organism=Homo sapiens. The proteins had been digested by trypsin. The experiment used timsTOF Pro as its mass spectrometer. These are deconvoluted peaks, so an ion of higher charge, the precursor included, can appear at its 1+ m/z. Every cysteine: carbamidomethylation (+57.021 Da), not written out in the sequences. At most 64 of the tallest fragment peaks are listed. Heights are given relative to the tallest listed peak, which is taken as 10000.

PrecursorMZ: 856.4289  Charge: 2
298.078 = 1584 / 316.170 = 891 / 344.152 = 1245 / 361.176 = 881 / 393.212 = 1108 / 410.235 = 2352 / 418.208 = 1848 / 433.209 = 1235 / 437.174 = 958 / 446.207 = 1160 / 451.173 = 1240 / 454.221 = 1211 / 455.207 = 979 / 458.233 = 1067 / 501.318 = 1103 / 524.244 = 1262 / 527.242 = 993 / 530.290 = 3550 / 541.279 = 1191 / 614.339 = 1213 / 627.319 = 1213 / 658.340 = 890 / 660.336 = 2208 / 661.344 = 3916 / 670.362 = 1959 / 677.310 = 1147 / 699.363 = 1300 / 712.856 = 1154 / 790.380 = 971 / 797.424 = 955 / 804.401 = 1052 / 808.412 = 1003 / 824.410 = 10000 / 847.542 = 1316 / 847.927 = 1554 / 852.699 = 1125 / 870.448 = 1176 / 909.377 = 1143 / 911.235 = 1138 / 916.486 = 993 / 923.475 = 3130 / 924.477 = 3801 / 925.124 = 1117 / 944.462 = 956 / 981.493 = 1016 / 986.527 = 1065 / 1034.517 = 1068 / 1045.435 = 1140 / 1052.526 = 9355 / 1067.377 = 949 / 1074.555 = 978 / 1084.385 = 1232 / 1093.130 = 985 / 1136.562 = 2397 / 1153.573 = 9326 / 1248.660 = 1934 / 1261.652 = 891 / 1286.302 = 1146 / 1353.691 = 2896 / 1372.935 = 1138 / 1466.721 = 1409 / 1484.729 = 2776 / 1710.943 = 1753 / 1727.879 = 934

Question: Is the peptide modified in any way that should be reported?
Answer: The answer is no.

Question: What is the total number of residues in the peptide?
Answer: 15 residues long.

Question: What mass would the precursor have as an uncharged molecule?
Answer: M = (m/z − 1.00728) × 2 = 1710.843 Da.

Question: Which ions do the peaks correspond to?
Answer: y4 (501.318) | y5 +C (661.344) | y6 +Y (824.410) | y7 +V (923.475) | y8 +E (1052.526) | y9 +T (1153.573) | y11 +SL (1353.691) | y12 +M (1484.729) | b5 (446.207) | b7 +LT (660.336) | y8-H2O (1034.517) | y9-NH3 (1136.562) | y10-H2O (1248.660) | y12-H2O (1466.721) | b6-H2O (541.279) | b9-H2O (870.448) | p-NH3^2+ (847.927) | internal MSLT (433.209)

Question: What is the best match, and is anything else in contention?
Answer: GGIMSLTEVYCLVNR (prob. 99%)

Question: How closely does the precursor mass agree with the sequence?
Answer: The expected m/z is 856.4289, making the error 0.0 ppm.